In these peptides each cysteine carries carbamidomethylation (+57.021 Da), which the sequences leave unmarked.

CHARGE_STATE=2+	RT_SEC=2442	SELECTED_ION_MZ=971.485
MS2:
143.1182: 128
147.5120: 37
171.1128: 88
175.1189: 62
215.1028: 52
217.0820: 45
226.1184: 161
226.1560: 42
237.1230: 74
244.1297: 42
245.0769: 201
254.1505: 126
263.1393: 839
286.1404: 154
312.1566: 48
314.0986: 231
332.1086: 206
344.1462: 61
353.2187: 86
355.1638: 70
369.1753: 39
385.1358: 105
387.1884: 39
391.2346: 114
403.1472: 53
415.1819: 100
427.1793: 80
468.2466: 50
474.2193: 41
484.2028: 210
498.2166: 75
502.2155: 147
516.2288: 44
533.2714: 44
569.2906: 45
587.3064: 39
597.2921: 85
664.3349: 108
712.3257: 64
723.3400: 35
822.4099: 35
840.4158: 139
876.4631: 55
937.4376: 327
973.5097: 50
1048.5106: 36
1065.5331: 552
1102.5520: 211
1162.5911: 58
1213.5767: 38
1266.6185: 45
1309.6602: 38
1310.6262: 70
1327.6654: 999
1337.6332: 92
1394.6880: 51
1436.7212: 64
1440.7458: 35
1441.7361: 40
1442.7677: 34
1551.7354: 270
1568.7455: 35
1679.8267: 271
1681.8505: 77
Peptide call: AVDESIPQPERDVDKPF
Assignment confidence: secure, 99%
Other candidates: none
Modified residues: none; Elemental formula: C85H132N22O30; Intensity explained: 69%; Bonds covered: 10 of 16; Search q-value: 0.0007; Source protein: Elongation factor Tu (tuf, A0ABY6ICY7); Location: 197-213; Precursor neutral mass: 1940.955 Da; Residues the ladder does not order: A1-V2, P7-Q8, P9-E10, R11-D12, V13-D14, P16-F17
Annotation:
ion	m/z
a2	143.1182
b2	171.1128
internal-VD	215.1028
internal-ES	217.0820
internal-PQ	226.1184
internal-KP	226.1560
internal-DK	244.1297
internal-DE	245.0769
y2	263.1393
b3	286.1404
internal-DES-H2O	314.0986
internal-DES	332.1086
internal-VDE	344.1462
internal-QPE	355.1638
a4	387.1884
y3	391.2346
b4	415.1819
a5	474.2193
b5-H2O	484.2028
b5	502.2155
b6-H2O	597.2921
y11^2	664.3349
internal-PERDVD	712.3257
internal-PQPERD	723.3400
b8	840.4158
y7	876.4631
y9	1102.5520
y10-NH3	1213.5767
y11-H2O	1309.6602
y11-NH3	1310.6262
y11	1327.6654
b12	1337.6332
y12	1440.7458
b14	1551.7354
b15	1679.8267

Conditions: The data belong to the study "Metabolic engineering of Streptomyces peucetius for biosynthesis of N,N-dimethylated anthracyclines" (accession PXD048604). The sample was prepared from Streptomyces peucetius subsp. caesius. Proteolysis: trypsin. The measurements used Q Exactive HF as the mass spectrometer and HCD for fragmentation.